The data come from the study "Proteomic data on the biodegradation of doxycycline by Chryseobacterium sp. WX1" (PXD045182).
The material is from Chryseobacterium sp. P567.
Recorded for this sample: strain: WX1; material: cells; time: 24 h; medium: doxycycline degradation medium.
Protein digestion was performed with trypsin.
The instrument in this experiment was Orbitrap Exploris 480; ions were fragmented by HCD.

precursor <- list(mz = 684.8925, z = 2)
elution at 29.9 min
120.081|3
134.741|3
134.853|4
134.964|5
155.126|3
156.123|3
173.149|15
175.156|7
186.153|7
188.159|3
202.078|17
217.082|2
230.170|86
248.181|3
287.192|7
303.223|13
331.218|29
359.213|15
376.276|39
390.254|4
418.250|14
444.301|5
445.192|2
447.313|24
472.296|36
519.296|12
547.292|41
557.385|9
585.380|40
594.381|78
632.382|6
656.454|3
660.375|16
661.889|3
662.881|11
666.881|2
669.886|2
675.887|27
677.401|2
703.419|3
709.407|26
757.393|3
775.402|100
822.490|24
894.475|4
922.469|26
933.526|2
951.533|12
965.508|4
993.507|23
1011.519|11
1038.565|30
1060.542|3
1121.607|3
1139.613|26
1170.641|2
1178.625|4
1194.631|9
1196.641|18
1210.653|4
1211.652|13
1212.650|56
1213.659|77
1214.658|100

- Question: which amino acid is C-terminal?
  K = lysine.

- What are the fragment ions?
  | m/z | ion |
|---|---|
| 376.276 | y1 |
| 447.313 | y2 |
| 594.381 | y3 |
| 709.407 | y4 |
| 822.490 | y5 |
| 951.533 | y6 |
| 1038.565 | y7 |
| 331.218 | b1 |
| 418.250 | b2 |
| 547.292 | b3 |
| 660.375 | b4 |
| 775.402 | b5 |
| 922.469 | b6 |
| 993.507 | b7 |
| 933.526 | y6-18 |
| 757.393 | b5-18 |
| 303.223 | a1 |
| 390.254 | a2 |
| 519.296 | a3 |
| 632.382 | a4 |
| 894.475 | a6 |
| 965.508 | a7 |
| 675.887 | precursor-18^2 |
| 217.082 | int SE |
| 445.192 | int SELD |
| 120.081 | immonium F |
| 230.170 | cleaved tag |

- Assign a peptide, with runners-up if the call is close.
  #1 [+229.1629]-TSELDFAK[+229.1629] (99%)

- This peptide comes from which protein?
  Damage-inducible protein DinB (EU348_19345, A0A411DS84, Chryseobacterium indologenes), residues 61 to 68.